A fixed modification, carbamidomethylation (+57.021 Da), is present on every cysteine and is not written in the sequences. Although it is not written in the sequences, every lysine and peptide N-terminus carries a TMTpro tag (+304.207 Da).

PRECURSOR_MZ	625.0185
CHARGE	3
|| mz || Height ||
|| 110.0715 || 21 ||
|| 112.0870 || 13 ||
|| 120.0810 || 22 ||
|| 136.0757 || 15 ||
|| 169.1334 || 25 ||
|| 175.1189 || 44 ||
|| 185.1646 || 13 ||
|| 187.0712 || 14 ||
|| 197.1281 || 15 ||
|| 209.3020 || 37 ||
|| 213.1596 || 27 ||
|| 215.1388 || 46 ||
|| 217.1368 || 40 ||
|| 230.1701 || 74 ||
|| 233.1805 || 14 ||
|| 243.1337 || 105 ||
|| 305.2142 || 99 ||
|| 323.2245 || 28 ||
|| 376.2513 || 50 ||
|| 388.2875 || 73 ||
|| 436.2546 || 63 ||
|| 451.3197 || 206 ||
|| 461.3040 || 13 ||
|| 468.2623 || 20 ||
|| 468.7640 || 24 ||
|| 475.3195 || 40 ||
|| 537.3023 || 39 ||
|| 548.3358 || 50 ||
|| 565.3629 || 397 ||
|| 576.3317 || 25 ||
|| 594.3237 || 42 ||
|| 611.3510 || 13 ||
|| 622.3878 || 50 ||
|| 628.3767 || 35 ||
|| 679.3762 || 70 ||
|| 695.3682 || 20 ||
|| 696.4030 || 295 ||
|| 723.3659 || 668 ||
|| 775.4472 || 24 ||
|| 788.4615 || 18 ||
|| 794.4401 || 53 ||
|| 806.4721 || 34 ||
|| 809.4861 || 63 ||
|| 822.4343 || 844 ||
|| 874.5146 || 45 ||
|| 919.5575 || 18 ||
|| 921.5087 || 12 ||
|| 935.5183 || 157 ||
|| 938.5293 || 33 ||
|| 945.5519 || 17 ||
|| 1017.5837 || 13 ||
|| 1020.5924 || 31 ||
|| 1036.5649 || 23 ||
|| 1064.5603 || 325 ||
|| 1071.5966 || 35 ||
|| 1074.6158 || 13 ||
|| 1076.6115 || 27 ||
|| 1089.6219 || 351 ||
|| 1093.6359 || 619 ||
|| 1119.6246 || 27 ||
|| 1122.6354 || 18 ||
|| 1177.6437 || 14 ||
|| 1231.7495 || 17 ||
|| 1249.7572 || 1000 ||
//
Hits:
#1 MTGEVLEIMNK | almost certain
Modifications: only the fixed ones; Monoisotopic mass: 1872.0346 Da; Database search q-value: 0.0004; Precursor neutral mass: 1872.034 Da; Order taken from the database: none
Ions assigned:
185.1646,internal-VL-CO
187.0712,internal-GE
213.1596,internal-VL
215.1388,internal-LE-CO
243.1337,internal-LE
305.2142,intact tag
436.2546,b1
451.3197,y1
537.3023,b2
548.3358,y2-NH3
565.3629,y2
594.3237,b3
679.3762,y3-NH3
695.3682,a4
696.4030,y3
723.3659,b4
794.4401,a5
809.4861,y4
822.4343,b5
921.5087,y5-NH3
935.5183,b6
938.5293,y5
1036.5649,a7
1064.5603,b7
1177.6437,b8

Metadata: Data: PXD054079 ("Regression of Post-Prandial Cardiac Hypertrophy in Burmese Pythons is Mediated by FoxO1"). The sample was obtained from Python bivittatus. Recorded for this sample: material: heart ventricle tissue; mixed: pooled feeding timepoints (TMT multiplex). The protein sample was treated with trypsin for digestion. The instrument used was Q Exactive HF-X. Fragment peaks have been charge-reduced to 1+ wherever their charge could be determined.